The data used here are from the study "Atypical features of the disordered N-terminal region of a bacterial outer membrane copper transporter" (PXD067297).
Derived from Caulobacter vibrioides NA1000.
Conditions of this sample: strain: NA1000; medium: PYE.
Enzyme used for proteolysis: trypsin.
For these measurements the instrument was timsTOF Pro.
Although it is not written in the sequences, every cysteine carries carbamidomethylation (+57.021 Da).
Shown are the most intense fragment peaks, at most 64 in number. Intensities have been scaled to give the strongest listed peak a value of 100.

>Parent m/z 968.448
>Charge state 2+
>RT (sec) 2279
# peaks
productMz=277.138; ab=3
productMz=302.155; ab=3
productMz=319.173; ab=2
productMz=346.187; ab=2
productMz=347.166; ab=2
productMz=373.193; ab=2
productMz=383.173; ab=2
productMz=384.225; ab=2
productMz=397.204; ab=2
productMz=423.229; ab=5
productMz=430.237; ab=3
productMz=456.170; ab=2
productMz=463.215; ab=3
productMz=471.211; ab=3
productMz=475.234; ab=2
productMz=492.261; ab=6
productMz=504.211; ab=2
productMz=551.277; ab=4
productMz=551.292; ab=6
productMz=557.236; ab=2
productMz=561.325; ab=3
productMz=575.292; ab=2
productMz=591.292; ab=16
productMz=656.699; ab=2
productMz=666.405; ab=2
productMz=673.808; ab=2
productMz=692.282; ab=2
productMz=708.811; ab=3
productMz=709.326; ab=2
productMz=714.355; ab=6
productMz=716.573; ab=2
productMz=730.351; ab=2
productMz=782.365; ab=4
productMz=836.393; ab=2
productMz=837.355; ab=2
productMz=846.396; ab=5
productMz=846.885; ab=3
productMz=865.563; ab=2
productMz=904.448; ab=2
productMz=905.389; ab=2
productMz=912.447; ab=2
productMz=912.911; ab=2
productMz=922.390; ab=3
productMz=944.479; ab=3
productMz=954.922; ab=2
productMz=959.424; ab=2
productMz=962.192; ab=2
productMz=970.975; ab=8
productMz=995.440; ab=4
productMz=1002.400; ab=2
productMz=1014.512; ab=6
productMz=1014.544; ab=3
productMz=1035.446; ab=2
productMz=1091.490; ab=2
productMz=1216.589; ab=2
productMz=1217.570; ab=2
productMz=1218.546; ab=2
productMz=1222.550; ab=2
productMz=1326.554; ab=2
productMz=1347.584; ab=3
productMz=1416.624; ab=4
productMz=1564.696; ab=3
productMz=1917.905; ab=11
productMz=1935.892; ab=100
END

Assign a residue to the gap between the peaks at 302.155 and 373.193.
Delta = 71.038; match: alanine (A) (residue mass 71.037).

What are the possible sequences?
LMGAFAEDSAQTYQFTR
Confidence: 0.99
Could also be: n/a

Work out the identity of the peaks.
1935.892: prec
591.292: b6
1014.512: y8
551.292: y4
714.355: y5
423.229: y3
846.396: y15^2
782.365: y13^2
1416.624: y12
551.277: y9^2
922.390: b9
302.155: b3
708.811: y12^2
373.193: b4
1222.550: b12

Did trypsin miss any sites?
No missed cleavages.

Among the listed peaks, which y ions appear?
y3, y4, y5, y8, y9, y12, y13 and y15.

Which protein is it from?
Acetyl-CoA acetyltransferase (CCNA_00938, A0A0H3C4Z7), residues 160 to 176.